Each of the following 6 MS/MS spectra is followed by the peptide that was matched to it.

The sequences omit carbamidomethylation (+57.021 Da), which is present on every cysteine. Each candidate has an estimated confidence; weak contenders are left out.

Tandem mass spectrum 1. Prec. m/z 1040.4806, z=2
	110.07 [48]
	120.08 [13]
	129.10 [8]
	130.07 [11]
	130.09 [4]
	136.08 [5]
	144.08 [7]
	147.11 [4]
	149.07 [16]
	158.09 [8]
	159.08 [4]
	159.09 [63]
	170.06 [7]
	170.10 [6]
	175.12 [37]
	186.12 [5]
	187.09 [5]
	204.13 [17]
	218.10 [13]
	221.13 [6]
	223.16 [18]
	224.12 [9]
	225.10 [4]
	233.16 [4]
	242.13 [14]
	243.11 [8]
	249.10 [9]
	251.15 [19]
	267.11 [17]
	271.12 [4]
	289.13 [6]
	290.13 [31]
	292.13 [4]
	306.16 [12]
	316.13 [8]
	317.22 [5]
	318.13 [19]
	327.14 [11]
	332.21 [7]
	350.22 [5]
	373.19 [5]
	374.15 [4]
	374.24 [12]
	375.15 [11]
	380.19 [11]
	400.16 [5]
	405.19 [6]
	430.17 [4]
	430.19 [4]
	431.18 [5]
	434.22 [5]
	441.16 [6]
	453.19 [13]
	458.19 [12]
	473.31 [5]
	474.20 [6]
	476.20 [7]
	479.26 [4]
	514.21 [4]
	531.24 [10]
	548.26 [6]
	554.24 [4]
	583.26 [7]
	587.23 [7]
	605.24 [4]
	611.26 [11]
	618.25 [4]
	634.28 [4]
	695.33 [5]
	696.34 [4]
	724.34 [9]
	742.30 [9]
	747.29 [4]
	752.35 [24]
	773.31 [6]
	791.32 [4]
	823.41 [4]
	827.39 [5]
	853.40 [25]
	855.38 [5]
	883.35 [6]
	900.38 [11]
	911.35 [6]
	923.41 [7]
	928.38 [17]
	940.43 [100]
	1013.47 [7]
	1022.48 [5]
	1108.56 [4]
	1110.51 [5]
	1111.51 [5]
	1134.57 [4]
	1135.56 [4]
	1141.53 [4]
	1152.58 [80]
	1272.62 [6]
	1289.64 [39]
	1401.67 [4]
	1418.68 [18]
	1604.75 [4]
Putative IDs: {"WMGTWEHLVSTGFNQMR": "firm, 99%"}
Identified fragments: 110.07 is immonium H; 120.08 is immonium F; 158.09 is y1-NH3+; 159.08 is int(GT); 159.09 is immonium W; 175.12 is y1+; 223.16 is int(HL-CO); 243.11 is int(NQ); 249.10 is int(EH-H2O); 251.15 is int(HL); 267.11 is int(EH); 289.13 is y2-NH3+; 290.13 is a2+; 306.16 is y2+; 316.13 is int(WE); 318.13 is b2+; 350.22 is int(HLV); 375.15 is b3+; 380.19 is int(EHL); 434.22 is y3+; 453.19 is int(WEH); 458.19 is b4-H2O+; 474.20 is int(GTWE); 476.20 is b4+; 479.26 is int(EHLV); 531.24 is y4-NH3+; 548.26 is y4+; 554.24 is int(TWEH); 695.33 is y5+; 752.35 is y6+; 773.31 is b6-H2O+; 791.32 is b6+; 853.40 is y7+; 900.38 is a7+; 923.41 is y8-NH3+; 928.38 is b7+; 940.43 is y8+; 1022.48 is y9-NH3+; 1134.57 is y10-H2O+; 1135.56 is y10-NH3+; 1152.58 is y10+; 1272.62 is y11-NH3+; 1289.64 is y11+; 1401.67 is y12-NH3+; 1418.68 is y12+; 1604.75 is y13+

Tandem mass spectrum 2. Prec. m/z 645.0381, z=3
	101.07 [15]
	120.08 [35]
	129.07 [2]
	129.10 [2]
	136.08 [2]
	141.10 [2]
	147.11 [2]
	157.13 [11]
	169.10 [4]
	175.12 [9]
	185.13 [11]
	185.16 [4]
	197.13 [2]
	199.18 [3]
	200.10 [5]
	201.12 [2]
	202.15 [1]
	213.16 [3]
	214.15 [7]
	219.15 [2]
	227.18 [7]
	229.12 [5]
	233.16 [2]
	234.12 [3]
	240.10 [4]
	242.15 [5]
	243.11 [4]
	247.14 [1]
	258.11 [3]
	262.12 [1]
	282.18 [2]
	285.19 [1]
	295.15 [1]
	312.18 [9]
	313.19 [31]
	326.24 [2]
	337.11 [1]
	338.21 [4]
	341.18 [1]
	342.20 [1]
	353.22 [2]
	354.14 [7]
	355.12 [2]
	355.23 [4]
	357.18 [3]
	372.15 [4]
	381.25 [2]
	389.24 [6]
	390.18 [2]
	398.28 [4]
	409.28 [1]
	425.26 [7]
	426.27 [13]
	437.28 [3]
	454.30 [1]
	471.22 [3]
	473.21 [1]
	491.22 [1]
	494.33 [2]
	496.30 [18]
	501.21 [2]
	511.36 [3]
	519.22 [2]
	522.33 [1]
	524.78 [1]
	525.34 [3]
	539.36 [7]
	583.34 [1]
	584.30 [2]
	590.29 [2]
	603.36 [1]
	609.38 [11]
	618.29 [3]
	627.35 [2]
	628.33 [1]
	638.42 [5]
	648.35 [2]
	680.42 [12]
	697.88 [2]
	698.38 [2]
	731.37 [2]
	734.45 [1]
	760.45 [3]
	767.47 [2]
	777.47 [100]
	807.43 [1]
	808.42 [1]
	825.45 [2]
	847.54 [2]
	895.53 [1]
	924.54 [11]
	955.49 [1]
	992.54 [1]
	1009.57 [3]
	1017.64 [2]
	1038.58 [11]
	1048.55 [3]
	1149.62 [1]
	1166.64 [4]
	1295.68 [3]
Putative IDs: {"LAQLLVEQNFPAIAIHR": "firm, 99%"}
Identified fragments: 101.07 is immonium Q; 120.08 is immonium F; 141.10 is int(PA-CO); 157.13 is a2+; 169.10 is int(PA); 175.12 is y1+; 185.13 is b2+; 185.16 is int(LV-CO); 199.18 is int(LL-CO); 200.10 is int(AQ); 201.12 is int(VE-CO); 213.16 is int(LV); 214.15 is int(QL-CO); 227.18 is int(LL); 229.12 is int(VE); 234.12 is int(NF-CO); 240.10 is int(EQ-H2O); 242.15 is int(QL); 243.11 is int(QN); 258.11 is int(EQ); 262.12 is int(NF); 282.18 is int(PAI); 285.19 is a3+; 295.15 is y2-NH3+; 312.18 is y2+; 313.19 is b3+; 326.24 is int(LLV); 342.20 is int(LVE); 353.22 is int(PAIA); 354.14 is int(EQN-H2O); 355.23 is int(QLL); 357.18 is int(VEQ); 372.15 is int(EQN); 389.24 is y7++; 390.18 is int(QNF); 398.28 is a4+; 425.26 is y3+; 426.27 is b4+; 454.30 is int(QLLV); 471.22 is int(VEQN); 496.30 is y4+; 511.36 is a5+; 519.22 is int(EQNF); 522.33 is b5-NH3+; 539.36 is b5+; 603.36 is int(PAIAIH); 609.38 is y5+; 638.42 is b6+; 648.35 is y11++; 680.42 is y6+; 697.88 is y12++; 698.38 is y12++ isotope; 760.45 is y7-NH3+; 767.47 is b7+; 777.47 is y7+; 895.53 is b8+; 924.54 is y8+; 992.54 is b9-NH3+; 1009.57 is b9+; 1038.58 is y9+; 1149.62 is y10-NH3+; 1166.64 is y10+; 1295.68 is y11+

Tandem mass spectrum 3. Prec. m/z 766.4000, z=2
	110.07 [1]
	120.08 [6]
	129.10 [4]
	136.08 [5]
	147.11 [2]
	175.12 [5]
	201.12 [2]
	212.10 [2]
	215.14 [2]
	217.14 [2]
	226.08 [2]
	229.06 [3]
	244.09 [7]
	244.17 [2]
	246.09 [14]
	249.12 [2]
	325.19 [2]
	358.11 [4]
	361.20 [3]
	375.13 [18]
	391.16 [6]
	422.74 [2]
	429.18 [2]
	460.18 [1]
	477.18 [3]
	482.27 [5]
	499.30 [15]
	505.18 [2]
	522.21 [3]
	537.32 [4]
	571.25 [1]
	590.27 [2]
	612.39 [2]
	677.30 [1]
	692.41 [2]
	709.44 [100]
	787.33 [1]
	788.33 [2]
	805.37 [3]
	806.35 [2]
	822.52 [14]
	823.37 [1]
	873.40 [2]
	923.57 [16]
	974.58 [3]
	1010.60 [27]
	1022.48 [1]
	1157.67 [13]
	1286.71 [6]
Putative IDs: {"MNEFSTLPLPNLR": "firm, 99%"}
Identified fragments: 120.08 is immonium F; 175.12 is y1+; 212.10 is int(PN); 215.14 is int(TL); 226.08 is int(NE-H2O); 229.06 is b2-NH3+; 244.09 is int(NE); 246.09 is b2+; 325.19 is int(LPN); 358.11 is b3-NH3+; 375.13 is b3+; 391.16 is int(NEF); 482.27 is y4-NH3+; 499.30 is y4+; 505.18 is b4-NH3+; 522.21 is b4+; 612.39 is y5+; 692.41 is y6-NH3+; 709.44 is y6+; 822.52 is y7+; 823.37 is b7+; 923.57 is y8+; 1010.60 is y9+; 1157.67 is y10+; 1286.71 is y11+

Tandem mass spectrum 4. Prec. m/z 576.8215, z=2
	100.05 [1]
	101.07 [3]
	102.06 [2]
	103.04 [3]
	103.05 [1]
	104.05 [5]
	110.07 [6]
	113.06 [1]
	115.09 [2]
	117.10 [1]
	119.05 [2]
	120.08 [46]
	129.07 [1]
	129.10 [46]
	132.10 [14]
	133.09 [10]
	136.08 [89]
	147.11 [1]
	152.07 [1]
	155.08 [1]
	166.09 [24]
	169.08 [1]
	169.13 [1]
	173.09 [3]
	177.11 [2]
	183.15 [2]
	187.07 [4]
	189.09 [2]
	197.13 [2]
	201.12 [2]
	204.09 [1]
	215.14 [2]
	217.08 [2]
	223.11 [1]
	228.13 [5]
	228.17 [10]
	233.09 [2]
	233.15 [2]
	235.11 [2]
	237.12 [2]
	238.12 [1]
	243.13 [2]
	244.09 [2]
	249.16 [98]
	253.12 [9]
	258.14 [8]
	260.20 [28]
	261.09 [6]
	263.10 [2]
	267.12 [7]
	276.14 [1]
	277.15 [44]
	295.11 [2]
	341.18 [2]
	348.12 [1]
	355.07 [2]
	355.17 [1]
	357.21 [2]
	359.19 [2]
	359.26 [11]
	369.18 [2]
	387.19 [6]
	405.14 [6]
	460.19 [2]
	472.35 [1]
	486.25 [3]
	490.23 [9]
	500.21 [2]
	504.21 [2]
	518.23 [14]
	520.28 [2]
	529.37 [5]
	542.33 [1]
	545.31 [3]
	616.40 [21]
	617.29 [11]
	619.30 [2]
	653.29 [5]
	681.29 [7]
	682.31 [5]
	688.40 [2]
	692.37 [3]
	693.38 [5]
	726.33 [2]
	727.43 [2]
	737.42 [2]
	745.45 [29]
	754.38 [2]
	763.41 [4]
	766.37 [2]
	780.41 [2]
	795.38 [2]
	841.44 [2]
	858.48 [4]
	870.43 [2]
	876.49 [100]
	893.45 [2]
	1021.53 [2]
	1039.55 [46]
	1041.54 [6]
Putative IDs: {"IYMESGIVKI": "firm, 99%"}
Identified fragments: 102.06 is immonium E; 104.05 is immonium M; 132.10 is y1+; 136.08 is immonium Y; 189.09 is int(ES-CO); 217.08 is int(ES); 228.17 is int(VK); 233.09 is int(ME-CO); 249.16 is a2+; 258.14 is int(SGI); 260.20 is y2+; 261.09 is int(ME); 267.12 is int(YM-CO); 277.15 is b2+; 295.11 is int(YM); 348.12 is int(MES); 357.21 is int(SGIV); 359.26 is y3+; 387.19 is int(ESGI); 405.14 is int(MESG); 472.35 is y4+; 520.28 is y9++; 529.37 is y5+; 616.40 is y6+; 653.29 is a6+; 681.29 is b6+; 727.43 is y7-H2O+; 745.45 is y7+; 858.48 is y8-H2O+; 876.49 is y8+; 893.45 is b8+; 1021.53 is b9+; 1039.55 is y9+

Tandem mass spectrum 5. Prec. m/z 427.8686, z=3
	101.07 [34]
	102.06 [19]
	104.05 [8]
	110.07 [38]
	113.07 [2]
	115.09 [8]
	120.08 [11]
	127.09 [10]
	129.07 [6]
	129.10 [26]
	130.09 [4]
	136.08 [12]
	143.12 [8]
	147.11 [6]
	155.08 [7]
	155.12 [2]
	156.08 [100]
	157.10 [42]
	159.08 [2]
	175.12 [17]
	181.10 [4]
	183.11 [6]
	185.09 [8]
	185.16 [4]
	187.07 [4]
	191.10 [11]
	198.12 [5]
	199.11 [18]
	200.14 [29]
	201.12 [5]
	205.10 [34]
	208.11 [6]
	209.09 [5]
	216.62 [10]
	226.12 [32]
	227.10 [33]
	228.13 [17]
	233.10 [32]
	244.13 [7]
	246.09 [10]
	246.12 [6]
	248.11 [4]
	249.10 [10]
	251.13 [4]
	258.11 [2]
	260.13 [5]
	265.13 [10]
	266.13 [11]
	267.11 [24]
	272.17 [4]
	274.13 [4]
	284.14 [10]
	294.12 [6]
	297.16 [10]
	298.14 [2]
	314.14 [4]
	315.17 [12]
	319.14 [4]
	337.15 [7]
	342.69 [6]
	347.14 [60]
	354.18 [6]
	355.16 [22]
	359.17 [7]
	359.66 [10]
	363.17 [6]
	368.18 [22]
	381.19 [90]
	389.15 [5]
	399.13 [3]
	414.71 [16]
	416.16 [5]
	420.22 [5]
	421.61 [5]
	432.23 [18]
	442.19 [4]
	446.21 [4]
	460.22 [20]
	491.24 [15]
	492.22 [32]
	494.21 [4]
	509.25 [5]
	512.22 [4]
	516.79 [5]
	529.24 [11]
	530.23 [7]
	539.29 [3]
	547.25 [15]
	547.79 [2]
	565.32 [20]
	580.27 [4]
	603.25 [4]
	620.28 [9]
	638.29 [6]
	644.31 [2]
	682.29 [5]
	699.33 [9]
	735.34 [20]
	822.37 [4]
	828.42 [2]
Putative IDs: {"TMNISPEQPQH": "firm, 99%"}
Identified fragments: 101.07 is immonium Q; 102.06 is immonium E; 104.05 is immonium M; 110.07 is immonium H; 156.08 is y1+; 157.10 is int(SP-CO); 183.11 is int(IS-H2O); 185.09 is int(SP); 191.10 is y3++; 198.12 is int(QP-CO); 199.11 is int(PE-CO); 200.14 is int(NI-CO); 201.12 is int(IS); 205.10 is a2+; 209.09 is int(PE-H2O); 226.12 is int(QP); 227.10 is int(PE); 228.13 is int(NI); 233.10 is b2+; 246.09 is int(MN); 258.11 is int(EQ); 266.13 is y2-H2O+; 267.11 is y2-NH3+; 284.14 is y2+; 297.16 is int(NIS-H2O); 314.14 is int(SPE); 315.17 is int(NIS); 319.14 is a3+; 337.15 is int(PEQ-H2O); 347.14 is b3+; 354.18 is int(QPQ); 355.16 is int(PEQ); 359.17 is y6-H2O++; 359.66 is y6-NH3++; 363.17 is y3-H2O+; 368.18 is y6++; 381.19 is y3+; 432.23 is a4+; 442.19 is int(SPEQ); 446.21 is int(MNIS); 460.22 is b4+; 491.24 is y4-H2O+; 492.22 is y4-NH3+; 509.25 is y4+; 529.24 is b5-H2O+; 547.25 is b5+; 580.27 is int(PEQPQ); 620.28 is y5-H2O+; 638.29 is y5+; 644.31 is b6+; 735.34 is y6+; 822.37 is y7+

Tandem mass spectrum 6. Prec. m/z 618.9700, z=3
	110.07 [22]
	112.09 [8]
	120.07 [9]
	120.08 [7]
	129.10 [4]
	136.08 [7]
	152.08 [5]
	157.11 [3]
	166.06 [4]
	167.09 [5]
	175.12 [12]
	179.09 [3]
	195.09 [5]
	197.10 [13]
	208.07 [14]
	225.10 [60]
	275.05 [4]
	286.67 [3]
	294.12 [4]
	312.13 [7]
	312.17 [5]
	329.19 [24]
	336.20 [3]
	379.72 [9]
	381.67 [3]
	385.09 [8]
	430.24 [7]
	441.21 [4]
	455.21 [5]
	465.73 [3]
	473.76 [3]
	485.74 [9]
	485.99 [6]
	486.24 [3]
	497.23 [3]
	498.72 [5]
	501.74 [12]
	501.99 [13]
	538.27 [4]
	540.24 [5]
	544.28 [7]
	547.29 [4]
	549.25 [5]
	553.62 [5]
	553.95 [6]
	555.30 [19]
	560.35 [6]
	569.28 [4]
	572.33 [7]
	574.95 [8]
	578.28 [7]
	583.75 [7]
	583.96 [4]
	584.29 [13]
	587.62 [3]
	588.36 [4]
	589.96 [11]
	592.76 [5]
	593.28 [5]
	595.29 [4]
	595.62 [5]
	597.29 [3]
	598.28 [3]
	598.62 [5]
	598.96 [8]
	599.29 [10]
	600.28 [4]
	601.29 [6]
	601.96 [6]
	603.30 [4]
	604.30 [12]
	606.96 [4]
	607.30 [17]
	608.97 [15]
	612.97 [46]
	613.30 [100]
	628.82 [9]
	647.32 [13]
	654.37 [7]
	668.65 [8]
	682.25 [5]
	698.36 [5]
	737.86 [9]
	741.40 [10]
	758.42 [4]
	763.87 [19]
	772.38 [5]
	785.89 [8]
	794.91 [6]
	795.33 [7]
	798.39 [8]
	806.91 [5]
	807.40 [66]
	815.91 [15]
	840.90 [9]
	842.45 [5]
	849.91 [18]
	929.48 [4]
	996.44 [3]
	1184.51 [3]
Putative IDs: {"SHSMRYFSTSVSRPGR": "good, 90%"}
Identified fragments: 110.07 is immonium H; 112.09 is immonium R-NH3; 120.08 is immonium F; 136.08 is immonium Y; 157.11 is y1-H2O+; 175.12 is y1+; 197.10 is a2+; 225.10 is b2+; 286.67 is y5++; 294.12 is b3-H2O+; 312.13 is b3+; 312.17 is y3-NH3+; 329.19 is y3+; 336.20 is y6++; 379.72 is y7++; 381.67 is b6++; 430.24 is y8++; 455.21 is b7++; 473.76 is y9++; 498.72 is b8++; 540.24 is b9-H2O++; 544.28 is y14+++; 547.29 is y10++; 549.25 is b9++; 555.30 is y5-NH3+; 572.33 is y5+; 583.75 is b10-H2O++; 589.96 is y15+++; 592.76 is b10++; 598.28 is int(MRYF); 612.97 is precursor-H2O+++; 613.30 is precursor-NH3+++; 628.82 is y11++; 654.37 is y6-NH3+; 698.36 is y12-NH3++; 741.40 is y7-NH3+; 758.42 is y7+; 772.38 is y13++; 806.91 is y14-H2O++; 807.40 is y14-NH3++; 815.91 is y14++; 840.90 is b15++; 842.45 is y8-NH3+; 929.48 is y9-NH3+; 996.44 is b8+; 1184.51 is b10+

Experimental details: The origin of the sample is Homo sapiens. The technique used to fragment the peptides was HCD.